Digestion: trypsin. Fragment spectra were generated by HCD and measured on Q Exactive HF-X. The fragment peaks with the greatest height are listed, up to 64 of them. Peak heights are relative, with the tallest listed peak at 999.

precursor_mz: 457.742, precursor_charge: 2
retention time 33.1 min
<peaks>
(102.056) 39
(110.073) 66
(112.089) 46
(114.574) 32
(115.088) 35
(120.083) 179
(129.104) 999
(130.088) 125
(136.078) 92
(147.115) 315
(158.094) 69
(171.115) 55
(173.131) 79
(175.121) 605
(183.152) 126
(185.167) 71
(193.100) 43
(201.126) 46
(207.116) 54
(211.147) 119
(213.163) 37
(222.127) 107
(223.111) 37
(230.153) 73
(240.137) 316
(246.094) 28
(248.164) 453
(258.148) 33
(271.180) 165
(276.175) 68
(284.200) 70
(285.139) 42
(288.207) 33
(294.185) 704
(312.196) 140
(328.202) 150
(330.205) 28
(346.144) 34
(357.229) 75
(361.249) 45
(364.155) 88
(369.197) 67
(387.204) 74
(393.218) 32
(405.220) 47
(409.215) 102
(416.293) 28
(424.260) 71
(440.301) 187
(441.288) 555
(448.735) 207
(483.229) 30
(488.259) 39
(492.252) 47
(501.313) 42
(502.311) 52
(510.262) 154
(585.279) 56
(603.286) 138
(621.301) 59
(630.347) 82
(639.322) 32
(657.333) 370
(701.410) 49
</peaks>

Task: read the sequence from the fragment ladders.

The uncharged mass of the precursor at m/z 457.742 (2+) is 913.469 Da.

y series, C-terminal residue first, counted from water plus a proton (19.018):
y1 147.115: +128.097 = K
y2 294.185: +147.070 = F
y3 409.215: +115.030 = D
y4 510.262: +101.047 = T
y5 657.333: +147.071 = F
Remaining mass between the last y ion and MH+: 257.14 = possibly E + K, or R + T

b series, N-terminal residue first, counted from a proton (1.007):
b2 258.148: +257.141 = possibly E + K, or R + T
b3 405.220: +147.072 = F
b5 621.301: +216.081 = possibly C + L/I, or D + T, or E + S
Subtracting water and the last b ion from MH+: 275.17 = possibly F + K

The steps fix [gap 257.141]FTDFK, where a mass stands for residues that they leave open.

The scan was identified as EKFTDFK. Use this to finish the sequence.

257.141 = EK (calculated 257.138)
The peptide's calculated mass is 913.455 Da.

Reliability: 99%
Assignments: 129.104 = y1-H2O | 294.185 = y2 | 657.333 = y5 | 240.137 = b2-H2O | 147.115 = y1 | 448.735 = p-H2O²⁺ | 120.083 = immonium F | 510.262 = y4 | 603.286 = b5-H2O | 130.088 = y1-NH3 | 409.215 = y3 | 364.155 = int. FTD | 387.204 = b3-H2O | 230.153 = a2 | 276.175 = y2-H2O | 621.301 = b5 | 492.252 = y4-H2O | 405.220 = b3 | 488.259 = b4-H2O | 102.056 = a1 | 346.144 = int. FTD-H2O | 258.148 = b2 | 393.218 = y6²⁺ | 639.322 = y5-H2O